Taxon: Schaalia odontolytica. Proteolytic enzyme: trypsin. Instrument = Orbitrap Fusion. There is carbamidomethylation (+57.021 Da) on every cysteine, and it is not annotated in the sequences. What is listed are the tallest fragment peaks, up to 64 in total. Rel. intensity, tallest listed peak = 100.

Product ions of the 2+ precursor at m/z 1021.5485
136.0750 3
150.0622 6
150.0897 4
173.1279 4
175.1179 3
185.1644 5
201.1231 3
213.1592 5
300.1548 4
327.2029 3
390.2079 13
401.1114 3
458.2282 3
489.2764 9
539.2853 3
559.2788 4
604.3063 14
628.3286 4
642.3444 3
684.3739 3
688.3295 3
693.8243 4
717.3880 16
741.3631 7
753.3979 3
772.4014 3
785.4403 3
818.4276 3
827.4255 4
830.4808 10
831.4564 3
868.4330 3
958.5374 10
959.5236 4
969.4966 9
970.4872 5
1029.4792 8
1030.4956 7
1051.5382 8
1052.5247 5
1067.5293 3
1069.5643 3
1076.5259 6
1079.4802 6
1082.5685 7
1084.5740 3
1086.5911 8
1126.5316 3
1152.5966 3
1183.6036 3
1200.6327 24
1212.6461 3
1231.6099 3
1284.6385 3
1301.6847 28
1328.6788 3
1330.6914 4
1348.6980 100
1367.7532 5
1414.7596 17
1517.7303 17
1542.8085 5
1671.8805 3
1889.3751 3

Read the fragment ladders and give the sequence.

At charge 2+, a precursor m/z of 1021.5485 gives a neutral mass of 2041.082 Da.

y ladder (C-terminus first), start = water + proton (19.018):
y1 175.1179: +156.1001 = R
y3 390.2079: +215.0900 = maybe N + T, or Q + S; order not shown
y4 489.2764: +99.0685 = V
y5 604.3063: +115.0299 = D
y6 717.3880: +113.0817 = L/I
y7 830.4808: +113.0928 = L/I
y8 958.5374: +128.0566 = Q
y9 1086.5911: +128.0537 = Q
y10 1200.6327: +114.0416 = N
y11 1301.6847: +101.0520 = T
y12 1414.7596: +113.0749 = L/I
y13 1542.8085: +128.0489 = Q
What is left from the last y ion to MH+: 499.28 = a gap of unknown composition

Beginning at a proton (1.007), read the b ions from the N-terminus:
b2 213.1592: +212.1519 = maybe L/I + V; order not shown
b? 628.3286: +415.1694 = a gap of unknown composition
b? 1084.5740: +456.2454 = a gap of unknown composition
b? 1212.6461: +128.0721 = Q

From b 213.1592, y 1542.8085 and the neutral mass: 287.13 = maybe M + R, or T + W; order not shown

Result: [212.1519][287.13]QLTNQQLLDV[215.0900]R, incomplete where a mass is shown. Each L may be isoleucine.

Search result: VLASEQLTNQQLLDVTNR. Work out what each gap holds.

- VL: calculated 212.152, observed 212.1519
- ASE: calculated 287.112, observed 287.13
- TN: calculated 215.091, observed 215.0900
The peptide's calculated mass is 2041.080 Da.

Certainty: 99%
What each peak is:
| m/z | ion |
|---|---|
| 175.1179 | y1 |
| 390.2079 | y3 |
| 489.2764 | y4 |
| 604.3063 | y5 |
| 717.3880 | y6 |
| 830.4808 | y7 |
| 958.5374 | y8 |
| 1086.5911 | y9 |
| 1200.6327 | y10 |
| 1301.6847 | y11 |
| 1414.7596 | y12 |
| 1542.8085 | y13 |
| 1671.8805 | y14 |
| 213.1592 | b2 |
| 628.3286 | b6 |
| 1084.5740 | b10 |
| 1212.6461 | b11 |
| 1069.5643 | y9-NH3 |
| 1183.6036 | y10-NH3 |
| 1284.6385 | y11-NH3 |
| 642.3444 | y11-H2O(2+) |
| 827.4255 | y14-H2O(2+) |
| 1067.5293 | b10-NH3 |
| 185.1644 | a2 |
| 173.1279 | int VT-CO |
| 201.1231 | int VT |